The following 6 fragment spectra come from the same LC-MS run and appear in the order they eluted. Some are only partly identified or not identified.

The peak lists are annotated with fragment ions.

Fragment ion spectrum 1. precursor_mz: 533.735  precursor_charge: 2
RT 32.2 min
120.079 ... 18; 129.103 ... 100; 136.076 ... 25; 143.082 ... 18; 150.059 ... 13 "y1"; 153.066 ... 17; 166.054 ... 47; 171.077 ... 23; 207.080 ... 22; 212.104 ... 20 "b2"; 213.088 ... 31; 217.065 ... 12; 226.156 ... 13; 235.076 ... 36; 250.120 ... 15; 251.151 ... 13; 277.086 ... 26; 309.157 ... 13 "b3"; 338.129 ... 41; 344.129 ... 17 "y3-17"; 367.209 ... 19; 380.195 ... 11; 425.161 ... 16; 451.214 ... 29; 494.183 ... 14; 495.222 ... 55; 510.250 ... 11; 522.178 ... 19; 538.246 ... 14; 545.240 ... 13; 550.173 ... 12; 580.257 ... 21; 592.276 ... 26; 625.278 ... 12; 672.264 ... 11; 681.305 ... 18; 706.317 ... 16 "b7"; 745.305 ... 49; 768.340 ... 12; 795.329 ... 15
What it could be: {"NPPPNADPNM": "high"}
Organism: Homo sapiens
Order taken from the database: N1-P2, P4-D7, P8-N9

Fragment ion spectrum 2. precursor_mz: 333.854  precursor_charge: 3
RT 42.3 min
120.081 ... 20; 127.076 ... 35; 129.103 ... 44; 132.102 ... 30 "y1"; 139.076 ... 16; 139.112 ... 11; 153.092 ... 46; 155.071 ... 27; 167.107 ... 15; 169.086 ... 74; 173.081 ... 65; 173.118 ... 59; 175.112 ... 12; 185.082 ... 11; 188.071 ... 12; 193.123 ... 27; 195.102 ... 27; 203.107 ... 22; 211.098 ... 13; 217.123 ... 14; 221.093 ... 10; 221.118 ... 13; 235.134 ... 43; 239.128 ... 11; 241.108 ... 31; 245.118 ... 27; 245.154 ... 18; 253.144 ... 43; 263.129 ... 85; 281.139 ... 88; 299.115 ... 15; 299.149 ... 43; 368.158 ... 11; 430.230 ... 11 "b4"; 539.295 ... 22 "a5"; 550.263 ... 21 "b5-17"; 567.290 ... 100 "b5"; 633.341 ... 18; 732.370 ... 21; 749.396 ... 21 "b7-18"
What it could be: {"KATEHLSTL": "high"}
Organism: Homo sapiens
Order taken from the database: K1-E4, L6-T8

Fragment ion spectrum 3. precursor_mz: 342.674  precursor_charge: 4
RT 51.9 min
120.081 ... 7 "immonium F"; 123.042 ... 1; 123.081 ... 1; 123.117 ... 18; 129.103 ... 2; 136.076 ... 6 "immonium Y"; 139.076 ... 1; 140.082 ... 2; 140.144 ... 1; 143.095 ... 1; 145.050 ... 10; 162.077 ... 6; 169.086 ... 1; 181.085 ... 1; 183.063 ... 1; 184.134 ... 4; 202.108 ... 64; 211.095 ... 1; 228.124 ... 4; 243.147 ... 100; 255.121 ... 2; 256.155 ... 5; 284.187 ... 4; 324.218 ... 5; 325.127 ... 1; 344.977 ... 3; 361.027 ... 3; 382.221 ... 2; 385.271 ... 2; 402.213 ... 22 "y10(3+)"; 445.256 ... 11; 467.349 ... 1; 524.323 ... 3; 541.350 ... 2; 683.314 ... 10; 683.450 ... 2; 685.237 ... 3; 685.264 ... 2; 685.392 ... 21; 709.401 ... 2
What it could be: {"YPFTGDHKQKF": "low"}

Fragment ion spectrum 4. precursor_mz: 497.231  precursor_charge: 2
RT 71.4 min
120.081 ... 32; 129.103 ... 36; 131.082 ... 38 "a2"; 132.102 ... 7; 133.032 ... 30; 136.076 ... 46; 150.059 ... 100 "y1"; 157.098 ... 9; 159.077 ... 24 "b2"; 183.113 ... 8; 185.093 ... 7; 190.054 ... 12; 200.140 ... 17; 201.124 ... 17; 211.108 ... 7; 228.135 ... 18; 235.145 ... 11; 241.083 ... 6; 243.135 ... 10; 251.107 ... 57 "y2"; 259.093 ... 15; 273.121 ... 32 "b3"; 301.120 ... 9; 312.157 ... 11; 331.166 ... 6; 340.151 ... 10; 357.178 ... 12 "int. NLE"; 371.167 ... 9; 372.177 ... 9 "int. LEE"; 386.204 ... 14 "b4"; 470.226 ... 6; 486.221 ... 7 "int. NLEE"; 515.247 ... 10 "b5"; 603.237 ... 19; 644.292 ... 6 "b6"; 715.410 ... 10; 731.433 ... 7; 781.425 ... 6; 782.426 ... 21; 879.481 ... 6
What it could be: {"SANLEEVTM": "very high"}
Organism: Homo sapiens
Order taken from the database: S1-A2

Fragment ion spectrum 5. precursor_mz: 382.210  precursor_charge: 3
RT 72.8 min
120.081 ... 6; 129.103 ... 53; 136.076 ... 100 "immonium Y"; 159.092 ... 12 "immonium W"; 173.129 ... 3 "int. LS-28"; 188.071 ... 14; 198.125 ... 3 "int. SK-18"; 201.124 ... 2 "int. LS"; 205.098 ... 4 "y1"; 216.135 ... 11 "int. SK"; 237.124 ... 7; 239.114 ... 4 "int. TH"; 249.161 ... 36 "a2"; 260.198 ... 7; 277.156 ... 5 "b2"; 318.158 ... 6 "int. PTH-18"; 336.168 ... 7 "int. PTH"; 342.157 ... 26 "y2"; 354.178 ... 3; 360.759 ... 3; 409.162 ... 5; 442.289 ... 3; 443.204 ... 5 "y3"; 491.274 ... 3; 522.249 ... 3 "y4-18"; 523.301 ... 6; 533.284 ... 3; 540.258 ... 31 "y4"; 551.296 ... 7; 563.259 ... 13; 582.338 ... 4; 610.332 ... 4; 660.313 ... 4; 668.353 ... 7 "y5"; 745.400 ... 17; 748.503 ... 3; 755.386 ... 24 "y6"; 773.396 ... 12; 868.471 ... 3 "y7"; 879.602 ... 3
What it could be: {"IYLSKPTHW": "very high"}
Organism: Homo sapiens
Order taken from the database: I1-Y2

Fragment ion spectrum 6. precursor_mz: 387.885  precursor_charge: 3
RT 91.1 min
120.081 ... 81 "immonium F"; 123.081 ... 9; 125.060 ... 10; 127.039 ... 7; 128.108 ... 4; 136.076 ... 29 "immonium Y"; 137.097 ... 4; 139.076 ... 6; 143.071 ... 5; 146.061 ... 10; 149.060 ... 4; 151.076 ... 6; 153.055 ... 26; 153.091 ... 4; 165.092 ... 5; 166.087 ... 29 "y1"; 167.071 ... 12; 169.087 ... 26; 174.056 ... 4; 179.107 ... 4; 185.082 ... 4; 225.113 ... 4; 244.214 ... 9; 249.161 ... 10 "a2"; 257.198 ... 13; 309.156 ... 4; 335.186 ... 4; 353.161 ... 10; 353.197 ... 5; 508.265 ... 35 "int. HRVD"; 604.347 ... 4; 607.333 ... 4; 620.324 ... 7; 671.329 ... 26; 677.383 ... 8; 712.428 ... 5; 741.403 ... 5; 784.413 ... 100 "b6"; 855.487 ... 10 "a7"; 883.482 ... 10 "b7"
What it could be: {"LYHRVDVIF": "high"}
Organism: Homo sapiens
Order taken from the database: L1-D6

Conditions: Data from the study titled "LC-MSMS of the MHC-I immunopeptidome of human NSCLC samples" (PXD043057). The biological source of the sample is Homo sapiens. The peptides were measured without protease digestion. The measurements were made on orbitrap.